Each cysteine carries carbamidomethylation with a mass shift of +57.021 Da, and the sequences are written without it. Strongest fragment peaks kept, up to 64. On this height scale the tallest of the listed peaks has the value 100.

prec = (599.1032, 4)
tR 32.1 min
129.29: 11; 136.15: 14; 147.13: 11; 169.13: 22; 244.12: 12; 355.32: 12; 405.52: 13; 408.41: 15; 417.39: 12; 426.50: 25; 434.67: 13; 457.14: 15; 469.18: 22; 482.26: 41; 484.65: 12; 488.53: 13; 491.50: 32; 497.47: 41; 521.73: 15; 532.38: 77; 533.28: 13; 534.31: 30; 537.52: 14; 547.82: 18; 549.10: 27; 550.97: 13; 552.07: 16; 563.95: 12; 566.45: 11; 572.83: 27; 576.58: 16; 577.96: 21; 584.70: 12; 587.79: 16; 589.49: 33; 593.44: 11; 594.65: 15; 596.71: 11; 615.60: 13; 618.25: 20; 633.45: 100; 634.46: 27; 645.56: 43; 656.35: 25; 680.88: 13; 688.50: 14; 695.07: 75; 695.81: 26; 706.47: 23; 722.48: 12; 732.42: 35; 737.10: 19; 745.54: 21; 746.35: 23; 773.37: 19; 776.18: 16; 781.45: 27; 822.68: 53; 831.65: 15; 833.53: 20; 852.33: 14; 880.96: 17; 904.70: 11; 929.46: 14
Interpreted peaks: 147.13 -> y1+; 244.12 -> b2+; 497.47 -> b15+++; 532.38 -> y5+; 533.28 -> y5+ isotope; 633.45 -> y6+; 634.46 -> y6+ isotope; 645.56 -> b13++; 656.35 -> b6+; 695.07 -> b14++; 732.42 -> y7+; 745.54 -> b15++; 822.68 -> b17-H2O++; 831.65 -> b17++; 833.53 -> y8+; 880.96 -> b18++; 904.70 -> y9+
Sequences that fit: {"SRVGKKPVPVPSGVTATVTGQTVK": 0.99}
Modifications: none; Molecular formula: C105H185N31O32; Calculated mass: 2392.3802 Da; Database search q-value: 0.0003; Protein: Large ribosomal subunit protein uL6 (rplF, A9W4S5); Residues: 2-25; Protein's organism: Methylorubrum extorquens; Neutral mass: 2392.384 Da; Residues the ladder does not order: S1-R2, V3-K6, P7-G13, G20-V23

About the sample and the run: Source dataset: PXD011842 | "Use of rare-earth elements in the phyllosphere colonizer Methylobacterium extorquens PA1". Sample origin: Methylorubrum extorquens PA1. Sample details: strain: PA1; material: bacterial cells. The protease used was trypsin. MS instrument: Orbitrap Fusion | fragmentation: HCD. Fragment tolerance: 0.5 m/z.